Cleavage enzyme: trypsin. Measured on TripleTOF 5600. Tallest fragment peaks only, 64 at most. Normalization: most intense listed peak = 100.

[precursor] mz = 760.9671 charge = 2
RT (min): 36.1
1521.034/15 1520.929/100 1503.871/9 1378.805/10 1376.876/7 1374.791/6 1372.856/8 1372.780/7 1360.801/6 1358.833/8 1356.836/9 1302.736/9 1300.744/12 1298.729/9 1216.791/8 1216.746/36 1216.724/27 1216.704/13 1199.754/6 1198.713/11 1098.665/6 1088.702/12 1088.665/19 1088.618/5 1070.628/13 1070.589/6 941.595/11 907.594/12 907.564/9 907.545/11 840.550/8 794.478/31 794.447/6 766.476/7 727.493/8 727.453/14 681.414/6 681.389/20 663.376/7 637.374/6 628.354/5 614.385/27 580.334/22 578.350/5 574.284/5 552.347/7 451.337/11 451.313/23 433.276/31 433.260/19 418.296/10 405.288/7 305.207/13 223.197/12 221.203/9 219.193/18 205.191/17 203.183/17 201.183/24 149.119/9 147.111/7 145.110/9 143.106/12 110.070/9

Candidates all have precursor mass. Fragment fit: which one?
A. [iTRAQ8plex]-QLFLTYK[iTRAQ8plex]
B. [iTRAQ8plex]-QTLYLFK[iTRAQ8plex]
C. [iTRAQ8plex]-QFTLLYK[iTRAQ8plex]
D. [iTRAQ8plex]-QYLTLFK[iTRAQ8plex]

C fits best. Matching b and y ions: 6 for A, 4 for B, 12 for C and 4 for D.

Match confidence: 0.99
Fragment annotation:
451.313 → y1 +K[iTRAQ8plex]
614.385 → y2 +Y
727.453 → y3 +L
840.550 → y4 +L
941.595 → y5 +T
1088.665 → y6 +F
433.276 → b1 +[iTRAQ8plex]-Q
580.334 → b2 +F
681.389 → b3 +T
794.478 → b4 +L
907.564 → b5 +L
1070.628 → b6 +Y
663.376 → b3-H2O
552.347 → a2
766.476 → a4
1520.929 → p